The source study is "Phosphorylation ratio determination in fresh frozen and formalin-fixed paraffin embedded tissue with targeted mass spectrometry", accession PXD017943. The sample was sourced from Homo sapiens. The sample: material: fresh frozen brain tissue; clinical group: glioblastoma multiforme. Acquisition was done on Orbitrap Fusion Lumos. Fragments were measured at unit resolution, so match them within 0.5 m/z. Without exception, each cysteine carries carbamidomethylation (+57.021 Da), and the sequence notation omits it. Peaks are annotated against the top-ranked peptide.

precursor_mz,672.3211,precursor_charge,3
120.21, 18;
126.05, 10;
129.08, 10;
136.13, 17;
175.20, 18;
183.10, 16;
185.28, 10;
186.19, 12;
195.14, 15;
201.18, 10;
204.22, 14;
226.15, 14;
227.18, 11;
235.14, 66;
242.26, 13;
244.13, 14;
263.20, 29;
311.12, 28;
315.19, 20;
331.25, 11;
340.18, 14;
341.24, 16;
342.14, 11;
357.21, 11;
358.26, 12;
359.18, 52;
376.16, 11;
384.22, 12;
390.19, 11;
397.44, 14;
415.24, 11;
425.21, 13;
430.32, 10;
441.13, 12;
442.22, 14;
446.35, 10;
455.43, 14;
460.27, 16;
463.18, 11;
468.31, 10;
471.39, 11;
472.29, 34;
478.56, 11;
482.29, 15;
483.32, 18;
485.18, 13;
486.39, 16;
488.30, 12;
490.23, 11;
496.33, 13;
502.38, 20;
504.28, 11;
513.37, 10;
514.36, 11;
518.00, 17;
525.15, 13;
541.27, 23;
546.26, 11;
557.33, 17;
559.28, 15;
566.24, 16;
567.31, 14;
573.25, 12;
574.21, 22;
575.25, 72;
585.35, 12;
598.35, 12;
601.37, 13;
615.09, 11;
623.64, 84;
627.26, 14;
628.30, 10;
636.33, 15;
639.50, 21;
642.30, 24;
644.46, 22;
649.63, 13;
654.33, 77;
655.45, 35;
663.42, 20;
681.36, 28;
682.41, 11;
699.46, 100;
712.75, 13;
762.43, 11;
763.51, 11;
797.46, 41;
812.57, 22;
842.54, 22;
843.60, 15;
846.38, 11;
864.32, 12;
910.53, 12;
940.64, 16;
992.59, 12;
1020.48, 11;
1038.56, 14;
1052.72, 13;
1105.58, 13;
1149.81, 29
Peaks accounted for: 175.20 is y1; 359.18 is y3; 472.29 is y4; 639.50 is y5; 797.46 is y7; 910.53 is y8; 1038.56 is y10; 263.20 is b2; 376.16 is b3; 463.18 is b4; 864.32 is b8; 518.00 is b10²⁺; 1105.58 is b11; 699.46 is y7-H3PO4; 812.57 is y8-H3PO4; 358.26 is b3-H2O; 559.28 is b5-H2O; 235.14 is a2; 120.21 is immonium F
Assignment: DFLSNEASLGAIGTS(ph)LPSR
Confidence in the match: good
Other contenders: DFLSNEASLGAIGT(ph)SLPSR, speculative
Too few site-determining ions to place the modification firmly.
Calculated monoisotopic mass: 2013.9409 Da | Taxon: Homo sapiens | Observed mass: 2013.941 Da